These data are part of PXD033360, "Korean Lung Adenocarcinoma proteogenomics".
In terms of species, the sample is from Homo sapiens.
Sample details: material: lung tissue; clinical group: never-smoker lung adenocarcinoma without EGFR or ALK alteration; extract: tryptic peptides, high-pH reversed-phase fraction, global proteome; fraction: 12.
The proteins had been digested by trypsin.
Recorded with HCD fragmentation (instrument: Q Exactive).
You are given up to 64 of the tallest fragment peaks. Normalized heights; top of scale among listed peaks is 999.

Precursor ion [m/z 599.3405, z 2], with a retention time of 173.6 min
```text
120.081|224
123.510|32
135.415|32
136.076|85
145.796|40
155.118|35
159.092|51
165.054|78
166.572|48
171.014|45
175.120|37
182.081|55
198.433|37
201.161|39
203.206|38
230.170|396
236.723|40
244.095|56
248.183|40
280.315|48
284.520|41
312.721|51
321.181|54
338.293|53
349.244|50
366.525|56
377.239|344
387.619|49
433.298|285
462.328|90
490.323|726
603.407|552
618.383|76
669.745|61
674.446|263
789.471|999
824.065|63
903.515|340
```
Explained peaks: [(120.081, "immonium F"), (136.076, "immonium Y"), (182.081, "y1"), (230.170, "tag ion"), (349.244, "a1"), (377.239, "b1"), (462.328, "a2"), (490.323, "b2"), (603.407, "b3"), (674.446, "b4"), (789.471, "b5"), (903.515, "b6")]
Best match: [+229.1629]-FLLADNLY
Chance of being right: 0.99
Close rivals: n/a
Modified residues: a TMT 6/10/11-plex tag on the N-terminus; Molecular formula: C55[13C]4H89N10[15N]O15; Calculated mass: 1196.6644 Da; Precursor error: +1.7 ppm; Intensity explained: 74%; Bond coverage: 7 of 7; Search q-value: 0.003; Protein match: Prefoldin subunit 3 (VBP1, P61758); Protein's organism: Homo sapiens; Neutral mass: 1196.666 Da; Termini: one end was not made by the enzyme; Order taken from the database: none